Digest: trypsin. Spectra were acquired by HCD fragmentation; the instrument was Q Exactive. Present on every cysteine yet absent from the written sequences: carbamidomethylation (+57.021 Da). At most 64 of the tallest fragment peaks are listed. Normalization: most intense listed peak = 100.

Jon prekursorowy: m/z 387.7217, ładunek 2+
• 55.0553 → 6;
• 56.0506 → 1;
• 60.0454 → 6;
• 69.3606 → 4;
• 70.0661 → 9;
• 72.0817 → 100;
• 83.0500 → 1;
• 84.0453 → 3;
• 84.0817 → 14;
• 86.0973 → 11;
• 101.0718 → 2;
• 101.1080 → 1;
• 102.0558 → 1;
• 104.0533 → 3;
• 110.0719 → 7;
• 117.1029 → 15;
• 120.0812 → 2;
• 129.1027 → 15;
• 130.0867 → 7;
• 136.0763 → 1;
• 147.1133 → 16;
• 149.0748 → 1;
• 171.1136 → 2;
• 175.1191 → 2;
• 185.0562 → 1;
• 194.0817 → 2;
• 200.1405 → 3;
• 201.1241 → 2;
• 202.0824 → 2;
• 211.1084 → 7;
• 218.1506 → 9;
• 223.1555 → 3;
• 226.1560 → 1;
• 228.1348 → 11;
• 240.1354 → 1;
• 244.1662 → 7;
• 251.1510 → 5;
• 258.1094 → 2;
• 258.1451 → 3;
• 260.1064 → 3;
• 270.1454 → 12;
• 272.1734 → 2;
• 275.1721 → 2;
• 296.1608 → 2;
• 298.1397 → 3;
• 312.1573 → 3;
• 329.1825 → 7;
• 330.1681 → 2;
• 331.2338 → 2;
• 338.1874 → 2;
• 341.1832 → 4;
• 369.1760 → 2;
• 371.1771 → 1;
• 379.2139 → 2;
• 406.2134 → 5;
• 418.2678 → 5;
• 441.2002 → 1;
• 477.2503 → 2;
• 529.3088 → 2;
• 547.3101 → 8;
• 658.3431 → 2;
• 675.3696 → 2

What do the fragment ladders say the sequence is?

Precursor m/z 387.7217, charge 2+, neutral mass 773.429 Da.

y ladder (C-terminus first), start = water + proton (19.018):
y1 147.1133: +128.0955 = K
y2 218.1506: +71.0373 = A
y3 331.2338: +113.0832 = L/I
y4 418.2678: +87.0340 = S
y5 547.3101: +129.0423 = E
y6 675.3696: +128.0595 = Q
Mass difference, last y ion to MH+: 99.07 = V

The match is VQESLAK (calculated mass 773.428 Da). Telling L from I takes more than these masses.

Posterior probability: 0.99
Interpreted peaks: 147.1133 y1, 218.1506 y2, 331.2338 y3, 418.2678 y4, 547.3101 y5, 675.3696 y6, 338.1874 y6++, 228.1348 b2, 129.1027 y1-H2O, 130.0867 y1-NH3, 201.1241 y2-NH3, 658.3431 y6-NH3, 211.1084 b2-NH3, 200.1405 a2, 329.1825 a3, 258.1094 int QE, 312.1573 int ESL-H2O, 330.1681 int ESL, 60.0454 imm(S), 72.0817 imm(V), 84.0453 imm(E-H2O), 84.0817 imm(K-NH3), 86.0973 imm(L/I), 101.0718 imm(Q), 101.1080 imm(K), 102.0558 imm(E)